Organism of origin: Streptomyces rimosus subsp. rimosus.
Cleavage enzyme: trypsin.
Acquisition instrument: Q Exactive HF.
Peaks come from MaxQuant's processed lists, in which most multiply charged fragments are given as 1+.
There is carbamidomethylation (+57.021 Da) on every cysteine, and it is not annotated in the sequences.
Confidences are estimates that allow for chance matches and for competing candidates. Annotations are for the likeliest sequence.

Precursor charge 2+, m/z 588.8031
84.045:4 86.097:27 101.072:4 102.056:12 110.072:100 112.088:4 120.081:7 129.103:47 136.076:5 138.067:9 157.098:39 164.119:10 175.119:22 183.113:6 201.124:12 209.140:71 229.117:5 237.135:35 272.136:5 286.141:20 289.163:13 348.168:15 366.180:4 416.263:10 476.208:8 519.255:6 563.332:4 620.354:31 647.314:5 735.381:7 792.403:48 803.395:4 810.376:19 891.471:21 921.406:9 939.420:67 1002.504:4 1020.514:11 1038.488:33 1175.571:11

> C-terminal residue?
Arginine, written R.

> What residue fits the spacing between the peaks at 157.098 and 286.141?
They sit 129.043 apart, and that matches glutamate (E) (residue mass 129.043).

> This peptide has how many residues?
12 residues.

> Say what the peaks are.
ion	m/z
immonium E-18	84.045
immonium L/I	86.097
immonium E	102.056
immonium R-17	112.088
immonium F	120.081
a2	129.103
b2	157.098
y1	175.119
b3	286.141
y4	416.263
y5	563.332
y6	620.354
y7	735.381
y8	792.403
y9	891.471
y10	1020.514

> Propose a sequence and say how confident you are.
GVEVGDGFGLAR [near certain, 99%]

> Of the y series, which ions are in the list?
y1, y4, y5, y6, y7, y8, y9 and y10.

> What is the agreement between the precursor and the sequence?
Referenced to the computed m/z of 588.8040, the error is -1.6 ppm.

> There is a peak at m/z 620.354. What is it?
m/z 620.354, ion y6, the last 6 residues (GFGLAR), charge 1+.

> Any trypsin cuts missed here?
None.